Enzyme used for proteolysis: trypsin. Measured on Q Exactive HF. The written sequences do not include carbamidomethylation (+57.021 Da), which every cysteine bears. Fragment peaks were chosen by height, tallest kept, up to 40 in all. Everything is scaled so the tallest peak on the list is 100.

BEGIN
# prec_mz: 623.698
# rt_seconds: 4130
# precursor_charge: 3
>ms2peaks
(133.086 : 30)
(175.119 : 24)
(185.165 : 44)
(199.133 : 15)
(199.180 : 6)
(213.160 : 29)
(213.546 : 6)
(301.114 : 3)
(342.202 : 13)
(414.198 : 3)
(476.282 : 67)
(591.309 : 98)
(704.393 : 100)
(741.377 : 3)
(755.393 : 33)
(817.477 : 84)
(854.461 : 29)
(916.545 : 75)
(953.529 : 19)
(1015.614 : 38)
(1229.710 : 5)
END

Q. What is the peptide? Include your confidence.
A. {"LVELGQDVVVLLDSITR": "confident, 99%"}

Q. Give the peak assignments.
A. 175.119 is y1, 185.165 is a2, 213.160 is b2, 301.114 is internal-GQD, 342.202 is b3, 414.198 is internal-LGQD, 476.282 is y4, 591.309 is y5, 704.393 is y6, 755.393 is b7, 817.477 is y7, 854.461 is b8, 916.545 is y8, 953.529 is b9, 1015.614 is y9, 1229.710 is y11

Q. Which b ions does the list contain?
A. b2, b3, b7, b8 and b9.

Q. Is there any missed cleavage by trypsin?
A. The peptide contains none.

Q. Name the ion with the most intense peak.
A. m/z 704.393 is identified as y6, representing the last 6 residues (LDSITR), charge 1+.

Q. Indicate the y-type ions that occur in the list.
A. y1, y4, y5, y6, y7, y8, y9 and y11.